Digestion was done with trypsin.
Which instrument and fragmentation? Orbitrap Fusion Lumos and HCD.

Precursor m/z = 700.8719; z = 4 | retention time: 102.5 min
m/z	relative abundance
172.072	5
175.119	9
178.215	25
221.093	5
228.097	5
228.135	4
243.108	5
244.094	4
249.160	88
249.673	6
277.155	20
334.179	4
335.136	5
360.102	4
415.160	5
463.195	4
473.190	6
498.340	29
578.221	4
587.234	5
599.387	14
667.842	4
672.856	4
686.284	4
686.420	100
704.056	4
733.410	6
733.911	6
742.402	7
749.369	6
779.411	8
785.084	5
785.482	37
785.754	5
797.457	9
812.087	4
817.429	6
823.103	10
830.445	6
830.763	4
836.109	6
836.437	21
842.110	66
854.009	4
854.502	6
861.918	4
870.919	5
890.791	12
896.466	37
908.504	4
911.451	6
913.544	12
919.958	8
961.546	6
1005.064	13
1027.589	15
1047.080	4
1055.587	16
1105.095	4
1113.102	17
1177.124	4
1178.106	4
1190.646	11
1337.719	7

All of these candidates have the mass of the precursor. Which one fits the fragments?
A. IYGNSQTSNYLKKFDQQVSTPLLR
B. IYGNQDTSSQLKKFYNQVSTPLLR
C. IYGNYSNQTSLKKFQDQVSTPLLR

IYGNQDTSSQLKKFYNQVSTPLLR, candidate B.

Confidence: confident, 99%
Peak identities:
* 175.119 = y1+
* 498.340 = y4+
* 249.673 = y4++
* 599.387 = y5+
* 686.420 = y6+
* 785.482 = y7+
* 913.544 = y8+
* 1027.589 = y9+
* 1190.646 = y10+
* 1337.719 = y11+
* 733.410 = y12++
* 797.457 = y13++
* 854.009 = y14++
* 961.546 = y16++
* 1005.064 = y17++
* 1055.587 = y18++
* 704.056 = y18+++
* 1113.102 = y19++
* 742.402 = y19+++
* 1177.124 = y20++
* 785.084 = y20+++
* 823.103 = y21+++
* 842.110 = y22+++
* 896.466 = y23+++
* 277.155 = b2+
* 334.179 = b3+
* 1047.080 = y18-NH3++
* 249.160 = a2+
* 172.072 = internal-GN
* 221.093 = internal-YG
* 228.135 = internal-QV
* 243.108 = internal-NQ
* 244.094 = internal-QD
* 335.136 = internal-YGN
* 415.160 = internal-GNQD
* 463.195 = internal-YGNQ
* 733.911 = y12++ iso1